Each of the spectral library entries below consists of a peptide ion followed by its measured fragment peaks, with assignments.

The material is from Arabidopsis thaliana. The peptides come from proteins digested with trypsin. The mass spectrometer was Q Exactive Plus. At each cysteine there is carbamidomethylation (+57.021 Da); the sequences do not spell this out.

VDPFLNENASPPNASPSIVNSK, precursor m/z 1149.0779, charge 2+
ion at 120.080, 3 = Imm-F
ion at 129.103, 6 = y1-H2O+
ion at 138.054, 6
ion at 147.112, 5 = y1+
ion at 204.087, 8
ion at 217.132, 13
ion at 234.145, 10 = y2+
ion at 245.126, 16
ion at 262.154, 3
ion at 312.153, 6 = b3+
ion at 331.159, 4 = y3-NH3+
ion at 348.189, 24 = y3+
ion at 358.212, 12 = int. PFL
ion at 360.156, 8 = int. DPF
ion at 380.191, 3 = int. PPNA
ion at 429.176, 2 = int. NENA
ion at 431.225, 5
ion at 447.254, 23 = y4+
ion at 459.224, 13 = b4+
ion at 467.226, 10 = int. PPNAS
ion at 472.257, 11 = int. PFLN
ion at 473.237, 9 = int. DPFL
ion at 516.204, 3
ion at 560.331, 5 = y5+
ion at 572.310, 14 = b5+
ion at 584.259, 2
ion at 601.303, 11 = int. PFLNE
ion at 651.311, 3
ion at 686.359, 7 = b6+
ion at 698.316, 3
ion at 715.338, 4 = int. PFLNEN
ion at 716.319, 5
ion at 744.417, 45 = y7+
ion at 764.403, 5
ion at 769.359, 6
ion at 786.376, 7
ion at 815.394, 7 = b7+
ion at 831.466, 18 = y8+
ion at 855.393, 3
ion at 856.390, 5
ion at 863.446, 7
ion at 873.424, 5
ion at 902.483, 7 = y9+
ion at 912.414, 4 = b8-NH3+
ion at 983.445, 6 = b9-NH3+
ion at 1000.484, 8 = b9+
ion at 1001.475, 5
ion at 1042.529, 2
ion at 1069.479, 2 = b10-H2O+
ion at 1070.464, 8 = b10-NH3+
ion at 1087.519, 8 = b10+
ion at 1113.598, 10 = y11+
ion at 1114.583, 7
ion at 1192.614, 5 = y12-H2O+
ion at 1193.630, 7 = y12-NH3+
ion at 1194.609, 2
ion at 1210.634, 100 = y12+
ion at 1297.692, 22 = y13+
ion at 1298.670, 15
ion at 1299.644, 5
ion at 1368.723, 6 = y14+
ion at 1482.761, 10 = y15+
ion at 1612.784, 5
ion at 1725.788, 6
Certainty: 0.99

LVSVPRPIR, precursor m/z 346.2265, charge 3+
ion at 112.087, 5 = Imm-R-NH3
ion at 113.071, 2
ion at 114.092, 1
ion at 115.087, 4
ion at 116.071, 6
ion at 120.081, 7
ion at 129.101, 6
ion at 130.086, 3
ion at 130.098, 1
ion at 131.082, 1
ion at 136.076, 4
ion at 143.118, 10
ion at 147.112, 4
ion at 157.106, 1 = y1-H2O+
ion at 158.092, 21 = y1-NH3+
ion at 159.077, 1
ion at 159.113, 33 = int. VS-CO
ion at 169.096, 1 = int. VS-H2O
ion at 171.112, 6
ion at 175.119, 100 = y1+
ion at 185.148, 1
ion at 185.165, 40 = a2+
ion at 187.106, 8 = int. VS
ion at 187.142, 4
ion at 213.160, 5 = b2+
ion at 215.113, 1
ion at 215.137, 1
ion at 218.150, 1
ion at 228.171, 1
ion at 234.144, 4
ion at 237.133, 3
ion at 254.160, 2 = int. PR
ion at 268.142, 10
ion at 268.166, 1
ion at 273.120, 1
ion at 288.202, 2 = y2+
ion at 310.185, 12
ion at 311.195, 9 = y5-NH3++
ion at 312.127, 4
ion at 319.707, 7 = y5++
ion at 328.193, 6
ion at 329.156, 3
ion at 330.139, 5
ion at 368.224, 1 = y3-NH3+
ion at 385.255, 8 = y3+
ion at 401.289, 2
ion at 412.753, 37 = y7++
ion at 462.292, 21 = y8++
ion at 482.314, 1
ion at 506.303, 1
ion at 513.346, 1
ion at 531.337, 3
ion at 578.383, 2
ion at 596.380, 1
ion at 621.283, 1
ion at 621.385, 23 = y5-NH3+
ion at 638.404, 4 = y5+
ion at 639.415, 3
ion at 650.398, 1
ion at 721.457, 1
ion at 807.479, 1 = y7-NH3+
Certainty: 0.99

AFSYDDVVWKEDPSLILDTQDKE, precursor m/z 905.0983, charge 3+
ion at 120.080, 86 = Imm-F
ion at 129.102, 34
ion at 136.075, 23 = Imm-Y
ion at 138.054, 7
ion at 147.112, 7
ion at 159.091, 12 = Imm-W
ion at 173.127, 5
ion at 175.120, 8
ion at 183.149, 6
ion at 185.090, 6 = int. PS
ion at 191.116, 100 = a2+
ion at 199.180, 9 = int. LI-CO
ion at 211.143, 8
ion at 215.139, 5
ion at 216.097, 29
ion at 219.112, 44 = b2+
ion at 223.107, 12 = int. SY-CO
ion at 226.118, 5
ion at 227.173, 7 = int. LI
ion at 228.134, 5
ion at 244.164, 6
ion at 251.101, 6 = int. SY
ion at 276.155, 16 = y2+
ion at 288.136, 8 = b3-H2O+
ion at 298.175, 5 = int. PSL
ion at 306.142, 16 = b3+
ion at 314.173, 7
ion at 315.175, 7
ion at 329.177, 13
ion at 366.128, 6 = int. SYD
ion at 373.171, 7 = y3-H2O+
ion at 391.182, 10 = y3+
ion at 481.159, 9
ion at 519.242, 5 = y4+
ion at 559.248, 9 = int. WKED
ion at 562.209, 5
ion at 580.219, 6
ion at 620.283, 20 = y5+
ion at 621.295, 7
ion at 658.318, 7
ion at 679.299, 5
ion at 735.309, 24 = y6+
ion at 816.408, 6
ion at 848.385, 40 = y7+
ion at 856.411, 5
ion at 908.944, 5 = y15++
ion at 958.475, 7 = y16++
ion at 961.468, 22 = y8+
ion at 962.492, 11
ion at 1123.523, 7
ion at 1161.602, 7 = y10+
ion at 1162.561, 6
ion at 1204.575, 5 = y20++
ion at 1237.517, 6
ion at 1238.550, 6
ion at 1248.100, 10 = y21++
ion at 1258.638, 24 = y11+
ion at 1260.630, 5
ion at 1366.604, 9
ion at 1373.679, 5 = y12+
ion at 1455.599, 7
ion at 1456.653, 5
ion at 1479.705, 5
ion at 1502.700, 6 = y13+
Certainty: 0.99

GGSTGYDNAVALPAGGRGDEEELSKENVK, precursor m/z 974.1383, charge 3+
ion at 129.103, 11 = y1-H2O+
ion at 136.076, 15 = Imm-Y
ion at 143.081, 6
ion at 147.112, 11 = y1+
ion at 171.076, 7
ion at 184.070, 5 = b3-H2O+
ion at 202.081, 7 = b3+
ion at 204.085, 6
ion at 257.123, 10
ion at 267.107, 6
ion at 285.117, 19 = b4-H2O+
ion at 324.128, 10
ion at 342.138, 12 = b5-H2O+
ion at 360.149, 7 = b5+
ion at 360.222, 13 = y3+
ion at 487.194, 15
ion at 488.185, 6
ion at 489.262, 11 = y4+
ion at 495.218, 8
ion at 505.205, 11 = b6-H2O+
ion at 521.202, 6
ion at 602.225, 6
ion at 638.231, 8 = b7+
ion at 704.395, 6 = y6+
ion at 766.351, 6
ion at 770.270, 7
ion at 788.277, 10
ion at 805.307, 7 = b9-H2O+
ion at 806.285, 17 = b9-NH3+
ion at 807.305, 7
ion at 823.315, 10 = b9+
ion at 823.909, 8 = y15++
ion at 834.889, 8
ion at 877.379, 5
ion at 899.429, 9 = y17-NH3++
ion at 899.942, 5
ion at 904.389, 7 = b10-H2O+
ion at 905.370, 8 = b10-NH3+
ion at 907.937, 100 = y17++
ion at 908.455, 88
ion at 955.474, 10 = y18-H2O++
ion at 956.498, 9
ion at 964.478, 28 = y18++
ion at 965.982, 7
ion at 1000.007, 70 = y19++
ion at 1000.995, 34
ion at 1049.532, 38 = y20++
ion at 1085.078, 18 = y21++
ion at 1085.558, 19
ion at 1088.506, 6 = b12-H2O+
ion at 1089.495, 6 = b12-NH3+
ion at 1106.521, 10 = b12+
ion at 1142.085, 21 = y22++
ion at 1143.072, 14
ion at 1191.598, 5
ion at 1199.606, 27 = y23++
ion at 1200.590, 17
ion at 1281.158, 10
ion at 1281.612, 14
ion at 1282.139, 8
ion at 1309.623, 15 = y25++
ion at 1310.158, 20
ion at 1310.642, 12
ion at 1407.674, 8
Certainty: 0.99